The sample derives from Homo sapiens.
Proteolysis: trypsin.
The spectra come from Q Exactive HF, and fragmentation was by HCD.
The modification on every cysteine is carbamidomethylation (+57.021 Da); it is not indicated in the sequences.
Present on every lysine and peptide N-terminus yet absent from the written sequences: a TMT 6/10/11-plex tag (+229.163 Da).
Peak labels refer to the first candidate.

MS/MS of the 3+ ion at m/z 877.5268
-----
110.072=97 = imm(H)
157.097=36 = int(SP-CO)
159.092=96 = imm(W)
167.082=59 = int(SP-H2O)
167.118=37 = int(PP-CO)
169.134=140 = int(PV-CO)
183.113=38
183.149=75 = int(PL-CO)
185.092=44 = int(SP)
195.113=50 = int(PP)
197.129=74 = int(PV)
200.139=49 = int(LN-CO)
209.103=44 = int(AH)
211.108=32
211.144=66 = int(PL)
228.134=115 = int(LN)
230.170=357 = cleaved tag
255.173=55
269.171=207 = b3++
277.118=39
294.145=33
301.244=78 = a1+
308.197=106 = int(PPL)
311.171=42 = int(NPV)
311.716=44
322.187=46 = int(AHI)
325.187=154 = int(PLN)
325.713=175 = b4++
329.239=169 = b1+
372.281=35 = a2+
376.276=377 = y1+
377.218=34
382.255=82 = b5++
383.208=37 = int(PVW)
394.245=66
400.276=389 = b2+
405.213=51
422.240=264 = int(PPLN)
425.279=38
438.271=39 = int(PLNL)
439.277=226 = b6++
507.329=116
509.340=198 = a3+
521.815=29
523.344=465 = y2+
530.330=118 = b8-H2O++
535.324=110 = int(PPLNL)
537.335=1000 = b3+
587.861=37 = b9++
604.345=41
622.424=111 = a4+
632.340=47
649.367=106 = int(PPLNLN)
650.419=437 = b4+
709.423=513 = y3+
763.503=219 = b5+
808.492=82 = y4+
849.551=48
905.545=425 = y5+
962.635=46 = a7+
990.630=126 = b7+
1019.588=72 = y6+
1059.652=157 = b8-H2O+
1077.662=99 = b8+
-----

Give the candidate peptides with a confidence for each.
VAHILNISPPLNLNPVWFK [99%]

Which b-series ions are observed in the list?
b1, b2, b3, b4, b5, b6, b7, b8 and b9.

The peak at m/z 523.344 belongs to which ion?
That peak, m/z 523.344, is y2+: the last 2 residues (FK), charge 1+.

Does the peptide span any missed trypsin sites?
Missed cleavages: none.

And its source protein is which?
Hydroxysteroid dehydrogenase-like protein 2 (HSDL2, Q6YN16), residues 145 to 163.